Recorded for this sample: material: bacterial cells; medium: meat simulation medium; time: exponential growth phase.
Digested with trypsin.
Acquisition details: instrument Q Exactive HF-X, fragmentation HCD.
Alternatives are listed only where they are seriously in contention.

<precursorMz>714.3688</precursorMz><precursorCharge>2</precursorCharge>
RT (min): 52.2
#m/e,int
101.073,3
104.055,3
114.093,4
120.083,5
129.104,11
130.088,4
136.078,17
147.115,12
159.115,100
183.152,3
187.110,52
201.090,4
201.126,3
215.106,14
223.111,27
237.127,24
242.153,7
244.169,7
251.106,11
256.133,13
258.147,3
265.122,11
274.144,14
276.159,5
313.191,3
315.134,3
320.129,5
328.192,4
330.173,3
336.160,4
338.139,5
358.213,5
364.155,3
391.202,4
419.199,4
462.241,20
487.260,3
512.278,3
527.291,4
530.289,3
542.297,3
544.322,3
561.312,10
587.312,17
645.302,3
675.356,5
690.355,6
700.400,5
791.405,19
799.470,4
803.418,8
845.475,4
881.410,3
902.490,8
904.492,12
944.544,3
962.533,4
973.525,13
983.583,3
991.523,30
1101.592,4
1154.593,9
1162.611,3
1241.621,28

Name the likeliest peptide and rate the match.
SVSYSLTEVWEK, very strong

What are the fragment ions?
159.115 (a2); 187.110 (b2); 991.523 (y8); 1241.621 (y10); 223.111 (int. SY-CO); 462.241 (y3); 791.405 (y6); 136.078 (Imm-Y); 274.144 (b3); 256.133 (b3-H2O); 904.492 (y7); 147.115 (y1); 251.106 (int. SY); 129.104 (y1-H2O); 561.312 (y4); 1154.593 (y9); 690.355 (y5); 320.129 (int. SYS-H2O); 276.159 (y2); 338.139 (int. SYS); 130.088 (y1-NH3); 419.199 (b4-H2O); 258.147 (y2-H2O); 201.126 (int. SL); 487.260 (y8-H2O++); 330.173 (int. TEV)

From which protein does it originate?
Formate--tetrahydrofolate ligase (fhs, A0A2X0RNJ5, Brochothrix thermosphacta), residues 402 to 413.

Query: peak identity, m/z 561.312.
The ion observed at m/z 561.312 is y4. It represents the last 4 residues (VWEK), charge 1+.

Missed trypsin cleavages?
No site was missed.